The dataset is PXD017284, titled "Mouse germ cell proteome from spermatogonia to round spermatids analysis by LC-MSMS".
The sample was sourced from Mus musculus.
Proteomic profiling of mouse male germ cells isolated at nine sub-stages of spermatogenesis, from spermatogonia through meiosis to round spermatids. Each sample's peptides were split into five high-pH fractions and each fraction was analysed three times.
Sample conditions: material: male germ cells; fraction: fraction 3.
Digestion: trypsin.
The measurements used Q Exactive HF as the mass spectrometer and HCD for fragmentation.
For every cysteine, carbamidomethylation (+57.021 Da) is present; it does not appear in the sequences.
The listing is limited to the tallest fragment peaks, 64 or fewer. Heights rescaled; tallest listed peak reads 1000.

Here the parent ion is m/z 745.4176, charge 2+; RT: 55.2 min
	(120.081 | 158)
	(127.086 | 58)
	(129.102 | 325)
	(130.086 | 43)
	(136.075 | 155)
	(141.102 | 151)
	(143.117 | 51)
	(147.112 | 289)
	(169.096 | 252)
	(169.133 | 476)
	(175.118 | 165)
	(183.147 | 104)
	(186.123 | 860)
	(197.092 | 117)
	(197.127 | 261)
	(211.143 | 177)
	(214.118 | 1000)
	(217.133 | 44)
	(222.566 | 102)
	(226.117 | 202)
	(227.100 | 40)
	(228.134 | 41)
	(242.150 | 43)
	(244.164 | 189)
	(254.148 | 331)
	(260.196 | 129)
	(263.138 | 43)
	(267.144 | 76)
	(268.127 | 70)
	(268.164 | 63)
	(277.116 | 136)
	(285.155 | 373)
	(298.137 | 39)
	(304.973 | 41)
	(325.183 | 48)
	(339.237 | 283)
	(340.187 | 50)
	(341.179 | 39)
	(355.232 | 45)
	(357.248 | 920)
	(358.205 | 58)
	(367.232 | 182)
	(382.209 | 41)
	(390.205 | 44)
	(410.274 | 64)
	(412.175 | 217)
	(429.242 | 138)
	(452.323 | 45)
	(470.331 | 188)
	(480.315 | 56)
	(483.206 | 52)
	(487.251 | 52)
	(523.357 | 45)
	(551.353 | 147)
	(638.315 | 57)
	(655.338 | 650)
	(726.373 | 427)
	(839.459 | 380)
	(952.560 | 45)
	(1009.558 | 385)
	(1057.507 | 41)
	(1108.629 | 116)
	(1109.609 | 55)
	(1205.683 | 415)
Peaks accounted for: 147.112 y1+ +K; 244.164 y2+ +P; 358.205 y3+ +N; 429.242 y4+ +A; 655.338 y6+ +PE; 726.373 y7+ +A; 839.459 y8+ +L; 1009.558 y10+ +GI; 1108.629 y11+ +V; 1205.683 y12+ +P; 214.118 b2+ +NV; 285.155 b3+ +A; 382.209 b4+ +P; 129.102 y1-H2O+; 130.086 y1-NH3+; 341.179 y3-NH3+; 638.315 y6-NH3+; 197.092 b2-NH3+; 267.144 b3-H2O+; 268.127 b3-NH3+; 186.123 a2+; 141.102 internal AP-CO; 169.096 internal AP; 169.133 internal PV-CO; 197.127 internal PV; 227.100 internal PE; 254.148 internal PVG; 268.164 internal VAP; 298.137 internal APE; 325.183 internal APVG; 355.232 internal GILA; 367.232 internal VAPV; 480.315 internal PVGIL; 551.353 internal PVGILA
ID: NVAPVGILAPEANPK (high)
Modifications: none
Elemental formula: C67H112N18O20
Theoretical neutral mass: 1488.8300 Da
Cleavages seen: 11 of 14
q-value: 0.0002
Protein: Transcription factor 20 (Tcf20, Q9EPQ8)
Residues: 1524-1538
Species: Mus musculus
Observed mass: 1488.821 Da
Order taken from the database: N1-V2, G6-I7, P10-E11